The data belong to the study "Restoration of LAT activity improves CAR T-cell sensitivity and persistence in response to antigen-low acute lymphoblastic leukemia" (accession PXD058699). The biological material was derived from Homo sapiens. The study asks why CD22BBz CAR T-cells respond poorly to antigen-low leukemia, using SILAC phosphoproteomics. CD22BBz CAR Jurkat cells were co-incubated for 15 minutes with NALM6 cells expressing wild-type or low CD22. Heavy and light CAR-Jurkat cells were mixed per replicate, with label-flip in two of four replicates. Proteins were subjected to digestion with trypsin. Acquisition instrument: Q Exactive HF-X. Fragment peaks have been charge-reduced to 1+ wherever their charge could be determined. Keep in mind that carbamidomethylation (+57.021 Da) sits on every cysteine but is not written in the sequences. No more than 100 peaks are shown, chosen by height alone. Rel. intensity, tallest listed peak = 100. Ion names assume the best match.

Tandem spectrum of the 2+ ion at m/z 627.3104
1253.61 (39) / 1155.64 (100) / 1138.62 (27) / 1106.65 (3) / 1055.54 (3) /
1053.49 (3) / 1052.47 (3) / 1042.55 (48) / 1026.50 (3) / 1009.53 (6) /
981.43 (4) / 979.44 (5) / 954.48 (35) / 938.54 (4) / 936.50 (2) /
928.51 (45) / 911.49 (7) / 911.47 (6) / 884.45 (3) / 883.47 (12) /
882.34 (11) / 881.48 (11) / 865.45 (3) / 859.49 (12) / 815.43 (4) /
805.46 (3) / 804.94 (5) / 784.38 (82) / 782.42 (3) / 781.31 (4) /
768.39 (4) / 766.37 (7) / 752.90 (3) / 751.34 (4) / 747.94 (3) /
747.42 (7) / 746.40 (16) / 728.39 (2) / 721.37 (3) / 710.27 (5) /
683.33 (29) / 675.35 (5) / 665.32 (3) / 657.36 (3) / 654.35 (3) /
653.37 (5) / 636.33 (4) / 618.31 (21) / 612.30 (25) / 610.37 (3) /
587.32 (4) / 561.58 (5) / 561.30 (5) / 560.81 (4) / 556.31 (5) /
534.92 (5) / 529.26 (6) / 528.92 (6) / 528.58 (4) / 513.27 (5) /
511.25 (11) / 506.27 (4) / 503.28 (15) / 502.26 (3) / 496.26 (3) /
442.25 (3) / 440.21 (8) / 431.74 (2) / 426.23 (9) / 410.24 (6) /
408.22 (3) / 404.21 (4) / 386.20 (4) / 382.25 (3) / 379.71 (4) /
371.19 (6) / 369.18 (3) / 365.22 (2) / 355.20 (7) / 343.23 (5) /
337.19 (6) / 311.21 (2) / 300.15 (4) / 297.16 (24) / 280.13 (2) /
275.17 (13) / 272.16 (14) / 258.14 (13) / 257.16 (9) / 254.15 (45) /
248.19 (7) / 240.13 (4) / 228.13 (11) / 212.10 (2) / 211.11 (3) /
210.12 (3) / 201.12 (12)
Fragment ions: 1042.55 y9-98, 928.51 y8-98, 1253.61 parent, 297.16 b3-98, 618.31 y5, 746.40 y6, 503.28 y4, 258.14 y2-17, 275.17 y2, 859.49 y7, 881.48 b8-98, 228.13 b2, 257.16 y2-18, 1009.53 b9-98, 410.24 b4-98, 653.37 b6-98, 979.44 b8, 404.21 y3, 751.34 b6, 386.20 y3-18, 211.11 b2-17, 1026.50 y8, 210.12 b2-18, 728.39 y6-18
Peptide: LNS[Phospho]IKDVEQK (confident)
Mods: phosphorylation on S3
Monoisotopic mass: 1252.6064 Da
Explained intensity: 33%
Source protein: ATP-binding cassette sub-family E member 1 (ABCE1, P61221)
Protein positions: 580-589
Organism: Homo sapiens
Precursor neutral mass: 1252.606 Da
Residues whose order the peaks leave open: L1-N2, Q9-K10